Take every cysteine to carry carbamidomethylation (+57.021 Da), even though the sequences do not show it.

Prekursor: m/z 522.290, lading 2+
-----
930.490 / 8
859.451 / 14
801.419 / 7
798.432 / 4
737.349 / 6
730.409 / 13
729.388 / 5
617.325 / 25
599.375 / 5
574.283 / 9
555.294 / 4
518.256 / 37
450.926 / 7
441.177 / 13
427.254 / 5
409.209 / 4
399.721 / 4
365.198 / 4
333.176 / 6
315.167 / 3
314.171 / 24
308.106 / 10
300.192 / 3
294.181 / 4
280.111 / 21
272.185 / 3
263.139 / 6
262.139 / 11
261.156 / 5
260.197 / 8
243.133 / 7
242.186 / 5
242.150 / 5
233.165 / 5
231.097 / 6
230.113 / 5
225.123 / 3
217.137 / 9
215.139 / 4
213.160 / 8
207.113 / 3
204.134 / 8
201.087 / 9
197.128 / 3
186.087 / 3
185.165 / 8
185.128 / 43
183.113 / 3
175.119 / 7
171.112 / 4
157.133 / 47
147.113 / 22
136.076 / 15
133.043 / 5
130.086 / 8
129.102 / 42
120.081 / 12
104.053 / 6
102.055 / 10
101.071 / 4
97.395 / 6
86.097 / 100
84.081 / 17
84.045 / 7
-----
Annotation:
- 147.113: y1 +K
- 204.134: y2 +G
- 333.176: y3 +E
- 518.256: y5 +GQ
- 617.325: y6 +V
- 730.409: y7 +L
- 859.451: y8 +E
- 930.490: y9 +A
- 185.128: b2 +LA
- 314.171: b3 +E
- 427.254: b4 +L
- 129.102: y1-H2O
- 130.086: y1-NH3
- 315.167: y3-H2O
- 157.133: a2
- 185.165: int. LV-CO
- 186.087: int. GQ
- 201.087: int. AE
- 213.160: int. LV
- 215.139: int. EL-CO
- 225.123: int. EL-H2O
- 243.133: int. EL
- 84.045: immonium E-H2O
- 84.081: immonium K-NH3
- 86.097: immonium L/I
- 101.071: immonium Q
- 102.055: immonium E
Best hit: LAELVGQEGK 99%
Formula: C45H78N12O16
Calculated mass: 1042.5659 Da
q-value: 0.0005
Protein: Uncharacterized protein (PLOB_00009126, A0ABN8QUL3)
Protein positions: 370-379
Organism: Porites lobata
Observed mass: 1042.565 Da
Peptide ends: one end was not made by the enzyme
Order taken from the database: G6-Q7

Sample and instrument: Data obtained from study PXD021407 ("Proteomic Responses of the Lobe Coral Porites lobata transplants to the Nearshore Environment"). Taxonomy: Porites lobata. Recorded for this sample: material: coral fragment; extract: host S9 post-mitochondrial protein fraction, tryptic digest. The protease here was trypsin. The instrument was Q Exactive, and the fragmentation method was HCD.